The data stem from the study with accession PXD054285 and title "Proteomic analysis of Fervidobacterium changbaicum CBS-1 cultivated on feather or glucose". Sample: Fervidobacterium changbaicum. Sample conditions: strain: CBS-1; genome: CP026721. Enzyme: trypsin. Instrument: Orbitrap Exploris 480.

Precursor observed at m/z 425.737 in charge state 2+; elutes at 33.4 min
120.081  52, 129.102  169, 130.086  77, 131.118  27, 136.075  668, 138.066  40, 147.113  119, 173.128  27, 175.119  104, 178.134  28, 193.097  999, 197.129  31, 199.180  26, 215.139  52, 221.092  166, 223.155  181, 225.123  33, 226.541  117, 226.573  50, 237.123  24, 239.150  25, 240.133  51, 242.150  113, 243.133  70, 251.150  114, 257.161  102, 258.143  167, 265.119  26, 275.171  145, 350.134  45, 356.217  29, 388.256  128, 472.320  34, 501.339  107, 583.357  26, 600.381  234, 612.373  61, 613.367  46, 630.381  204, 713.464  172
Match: GYEIIQK (weak, 50%); GYELIQK (weak, 50%)
I/L variants: identical fragment masses.
Precursor neutral mass: 849.459 Da
Marked peaks under the best match: y1 147.11, y2 275.17, y3 388.26, y4 501.34, y5 630.38, b2 221.09, b3 350.13, y1-H2O 129.10, y1-NH3 130.09, y2-H2O 257.16, y2-NH3 258.14, y5-H2O 612.37, a2 193.10, internal-EI-CO 215.14, internal-EI-H2O 225.12, internal-IQ 242.15, internal-EI 243.13, internal-EII 356.22, Y immonium 136.08